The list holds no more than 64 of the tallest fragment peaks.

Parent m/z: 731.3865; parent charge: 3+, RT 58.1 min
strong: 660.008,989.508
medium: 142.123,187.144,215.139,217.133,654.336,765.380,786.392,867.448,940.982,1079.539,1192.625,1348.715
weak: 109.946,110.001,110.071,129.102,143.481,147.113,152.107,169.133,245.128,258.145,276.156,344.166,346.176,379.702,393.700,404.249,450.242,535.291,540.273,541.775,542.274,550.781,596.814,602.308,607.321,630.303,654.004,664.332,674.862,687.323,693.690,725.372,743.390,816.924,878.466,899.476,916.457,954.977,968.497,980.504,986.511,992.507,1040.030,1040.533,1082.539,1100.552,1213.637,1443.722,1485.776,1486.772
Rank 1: ITPFTFHGVISNITEMKEK, high, 99%
Mods: none | Elemental formula: C100H158N24O29S | Calculated monoisotopic mass: 2191.1347 Da | Error: +1.3 ppm | Cleavages seen: 17 of 18 | From protein: Zinc finger protein sdc-3 (sdc-3, P34706) | Location: 1910-1928 | Protein's organism: Caenorhabditis elegans
What each peak is:
imm H	110.07
y1-18	129.10
y1	147.11
a2	187.14
b2	215.14
PF-28 internal	217.13
PF internal	245.13
y2-18	258.15
y2	276.16
TPF internal	346.18
y3	404.25
y4	535.29
y9^2	540.27
y10^2	596.81
PFTFH internal	630.30
y17^3	660.01
y5	664.33
y12^2	674.86
PFTFHG internal	687.32
y18^3	693.69
y13^2	743.39
y6	765.38
y14^2	816.92
y15^2	867.45
y7	878.47
y16^2	940.98
y17-18^2	980.50
y17^2	989.51
y8	992.51
y18^2	1040.03
y18^2+i	1040.53
y9	1079.54
y10	1192.63
y12	1348.72
y13	1485.78
y13+i	1486.77

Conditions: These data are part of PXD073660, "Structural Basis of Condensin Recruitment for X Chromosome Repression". Species of origin: Caenorhabditis elegans. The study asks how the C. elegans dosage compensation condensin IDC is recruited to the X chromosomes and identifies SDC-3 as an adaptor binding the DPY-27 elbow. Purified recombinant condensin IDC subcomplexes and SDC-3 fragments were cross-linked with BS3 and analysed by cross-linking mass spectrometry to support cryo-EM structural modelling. Sample conditions: treatment: BS3 cross-linking; dose: 0.5 mM BS3; extract: in-gel trypsin digest of cross-linked bands. Protease used: trypsin. MS/MS acquired on Orbitrap Ascend.